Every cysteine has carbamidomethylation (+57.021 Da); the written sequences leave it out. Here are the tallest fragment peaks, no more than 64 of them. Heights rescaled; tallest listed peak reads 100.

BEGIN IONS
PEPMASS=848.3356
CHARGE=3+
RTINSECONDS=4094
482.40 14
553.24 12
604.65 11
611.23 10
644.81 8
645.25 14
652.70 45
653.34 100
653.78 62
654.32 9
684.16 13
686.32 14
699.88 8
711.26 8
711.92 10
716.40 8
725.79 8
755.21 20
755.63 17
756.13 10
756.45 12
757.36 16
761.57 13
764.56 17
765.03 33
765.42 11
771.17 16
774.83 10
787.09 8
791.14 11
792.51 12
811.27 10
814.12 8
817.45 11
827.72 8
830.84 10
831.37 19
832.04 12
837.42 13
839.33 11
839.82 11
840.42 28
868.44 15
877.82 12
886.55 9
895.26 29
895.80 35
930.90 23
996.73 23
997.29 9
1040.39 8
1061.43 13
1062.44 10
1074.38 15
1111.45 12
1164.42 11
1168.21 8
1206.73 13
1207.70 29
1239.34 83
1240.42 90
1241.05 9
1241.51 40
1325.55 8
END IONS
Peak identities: 482.40 = y3, 553.24 = y4, 755.63 = y6, 868.44 = y7, 996.73 = y8, 1207.70 = y10, 604.65 = y10++, 652.70 = y11++, 787.09 = y19+++, 1239.34 = b10, 895.26 = b15++, 1040.39 = y17-H2O++, 840.42 = b7-H2O
Shortlist:
#1 GQEMCDHYM(ox)APPNQLAMACM(ox)R, 0.50
#2 GQEM(ox)CDHYMAPPNQLAMACM(ox)R, 0.45
From protein: GS catalytic domain-containing protein (AB1Y20_014018, A0AB34II45)
Location: 255-275
Protein's organism: Prymnesium parvum

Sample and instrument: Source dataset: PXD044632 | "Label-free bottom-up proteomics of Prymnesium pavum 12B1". Sample species: Prymnesium parvum. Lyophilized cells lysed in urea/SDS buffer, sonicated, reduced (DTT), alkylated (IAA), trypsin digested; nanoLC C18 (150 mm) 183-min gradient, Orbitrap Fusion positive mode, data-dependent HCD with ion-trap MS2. Protein digestion was performed with trypsin. Fragmentation by CID; spectra measured on Orbitrap Fusion. Low-resolution MS/MS; allow 0.5 m/z on fragment masses.